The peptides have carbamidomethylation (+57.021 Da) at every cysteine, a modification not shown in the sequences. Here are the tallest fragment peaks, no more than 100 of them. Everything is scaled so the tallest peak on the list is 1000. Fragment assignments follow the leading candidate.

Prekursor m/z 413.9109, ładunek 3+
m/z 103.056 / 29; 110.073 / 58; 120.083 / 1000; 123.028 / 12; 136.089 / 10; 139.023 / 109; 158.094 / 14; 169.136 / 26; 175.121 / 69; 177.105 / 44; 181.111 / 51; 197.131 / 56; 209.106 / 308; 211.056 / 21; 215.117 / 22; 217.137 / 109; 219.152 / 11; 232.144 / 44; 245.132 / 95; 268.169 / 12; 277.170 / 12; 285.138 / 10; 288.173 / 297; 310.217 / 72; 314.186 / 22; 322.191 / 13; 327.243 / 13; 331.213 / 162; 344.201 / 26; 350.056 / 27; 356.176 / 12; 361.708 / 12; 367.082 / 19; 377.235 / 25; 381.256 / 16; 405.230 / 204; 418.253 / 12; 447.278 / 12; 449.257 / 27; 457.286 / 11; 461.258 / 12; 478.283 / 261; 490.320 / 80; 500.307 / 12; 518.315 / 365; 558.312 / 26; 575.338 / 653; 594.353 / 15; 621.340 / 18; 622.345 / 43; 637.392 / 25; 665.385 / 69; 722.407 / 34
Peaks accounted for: y1+ +R = 175.121, y2+ +G = 232.144, y3+ +V = 331.213, y4+ +F = 478.283, y5+ +P = 575.338, y5++ = 288.173, y6+ +F = 722.407, y6++ = 361.708, y7++ +L = 418.253, b2+ +HA = 209.106, b4+ +PV = 405.230, b5+ +L = 518.315, b6+ +F = 665.385, y1-NH3+ = 158.094, y2-NH3+ = 215.117, y3-NH3+ = 314.186, y4-NH3+ = 461.258, y5-NH3+ = 558.312, b5-H2O+ = 500.307, a2+ = 181.111, a4+ = 377.235, a5+ = 490.320, a6+ = 637.392, internal PV-CO = 169.136, internal PV = 197.131, internal FP-CO = 217.137, internal FP = 245.132, internal APV = 268.169, internal PVL = 310.217, internal PFV = 344.201, internal APVL = 381.256, internal PVLF = 457.286, imm(H) = 110.073, imm(F) = 120.083
Top candidate: HAPVLFPFVGR
P(correct): 99%
Other candidates: none close
Elemental formula: C61H90N16O12; Theoretical neutral mass: 1238.6924 Da; Precursor mass error: +14.9 ppm; Cleavages seen: 8 of 10; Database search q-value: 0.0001

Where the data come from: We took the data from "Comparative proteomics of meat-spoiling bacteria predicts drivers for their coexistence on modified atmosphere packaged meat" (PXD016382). Conditions of this sample: material: bacterial cells; medium: meat simulation medium; time: exponential growth phase. Peptides were produced with trypsin as the protease. Recorded with HCD fragmentation (instrument: Q Exactive HF-X).